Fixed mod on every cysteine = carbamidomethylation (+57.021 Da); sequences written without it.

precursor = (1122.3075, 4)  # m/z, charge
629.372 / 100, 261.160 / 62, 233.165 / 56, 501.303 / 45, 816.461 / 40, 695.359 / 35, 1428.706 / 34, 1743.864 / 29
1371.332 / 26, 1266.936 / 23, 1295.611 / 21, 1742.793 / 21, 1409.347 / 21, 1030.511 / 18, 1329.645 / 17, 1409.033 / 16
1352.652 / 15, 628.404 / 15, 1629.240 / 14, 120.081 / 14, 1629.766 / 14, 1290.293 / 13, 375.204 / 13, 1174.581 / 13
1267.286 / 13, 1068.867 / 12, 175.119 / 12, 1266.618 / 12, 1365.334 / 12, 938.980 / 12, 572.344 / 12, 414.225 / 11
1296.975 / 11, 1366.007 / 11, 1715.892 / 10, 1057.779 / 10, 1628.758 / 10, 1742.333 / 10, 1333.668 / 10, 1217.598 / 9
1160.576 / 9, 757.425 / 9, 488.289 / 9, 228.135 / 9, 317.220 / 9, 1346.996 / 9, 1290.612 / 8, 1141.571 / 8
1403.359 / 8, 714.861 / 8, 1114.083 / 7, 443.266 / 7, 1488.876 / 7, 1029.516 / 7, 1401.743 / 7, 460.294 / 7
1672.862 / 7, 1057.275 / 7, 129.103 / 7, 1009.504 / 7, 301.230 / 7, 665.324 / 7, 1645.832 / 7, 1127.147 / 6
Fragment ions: 175.119 y1 +R | 629.372 y5 | 695.359 y11++ | 938.980 y16++ | 1160.576 y19++ +EKW | 1030.511 y25+++ | 1068.867 y26+++ +D | 1174.581 y29+++ +TTD | 1217.598 y30+++ +E | 1266.618 y31+++ +F | 1295.611 y32+++ +S | 1371.332 y35+++ +GGL | 1409.033 y36+++ +I | 261.160 b2 +LF | 488.289 b5 +IGG | 1333.668 b23++ | 1628.758 b28++ | 233.165 a2 | 460.294 a5 | 228.135 internal IGG | 375.204 internal FIGG | 120.081 immonium F
Candidate: LFIGGLSFETTDDSLREHFEKWGTLTDCVVMRDPQTKR selected as M+1 (fairly high)
Mods: only the fixed ones | Formula: C197H306N54O62S2 | Calculated monoisotopic mass: 4484.1893 Da | Share of listed intensity explained: 47% | Bonds covered: 16 of 37 | Organism: Homo sapiens | Residues the ladder does not order: L1-F2, T10-D12, S14-F19, E20-W22, T24-D27, V29-D33, P34-K37

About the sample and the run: The sample is from Homo sapiens. The digestion used trypsin. The peptide ions were fragmented by HCD.